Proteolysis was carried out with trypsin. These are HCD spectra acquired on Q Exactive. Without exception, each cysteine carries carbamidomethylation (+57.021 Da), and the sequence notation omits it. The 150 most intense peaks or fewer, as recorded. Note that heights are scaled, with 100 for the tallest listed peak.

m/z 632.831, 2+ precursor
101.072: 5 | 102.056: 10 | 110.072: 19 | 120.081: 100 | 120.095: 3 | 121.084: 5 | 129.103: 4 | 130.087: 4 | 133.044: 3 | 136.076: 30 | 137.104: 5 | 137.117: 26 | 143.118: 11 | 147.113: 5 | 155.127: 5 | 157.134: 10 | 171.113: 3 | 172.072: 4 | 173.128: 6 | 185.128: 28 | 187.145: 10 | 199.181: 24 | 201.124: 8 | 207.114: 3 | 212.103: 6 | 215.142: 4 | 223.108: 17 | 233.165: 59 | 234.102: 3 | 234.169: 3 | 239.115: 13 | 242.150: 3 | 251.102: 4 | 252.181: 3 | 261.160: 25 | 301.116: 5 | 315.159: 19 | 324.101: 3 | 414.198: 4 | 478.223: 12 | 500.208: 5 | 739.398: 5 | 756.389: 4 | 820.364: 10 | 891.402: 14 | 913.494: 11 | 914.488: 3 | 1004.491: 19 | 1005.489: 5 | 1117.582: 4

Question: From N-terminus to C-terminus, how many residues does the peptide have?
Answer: Residue count: 10.

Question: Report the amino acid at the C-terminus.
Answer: Lysine, K.

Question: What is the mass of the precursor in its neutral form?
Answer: A neutral mass of 1263.647 Da follows from (m/z − 1.00728) × 2.

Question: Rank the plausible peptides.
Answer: FLLADNLYCK(+8) (99%)

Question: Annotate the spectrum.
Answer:
120.081,Imm-F
121.084,Imm-F isotope
133.044,Imm-C(cam)
136.076,Imm-Y
137.117,y1-H2O
155.127,y1
157.134,internal LA-CO
185.128,internal LA
233.165,a2
234.169,a2 isotope
261.160,b2
301.116,internal ADN
315.159,y2
324.101,internal YC
414.198,internal LADN
478.223,y3
820.364,y6
891.402,y7
1004.491,y8
1005.489,y8 isotope
1117.582,y9

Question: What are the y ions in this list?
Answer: y1, y2, y3, y6, y7, y8 and y9.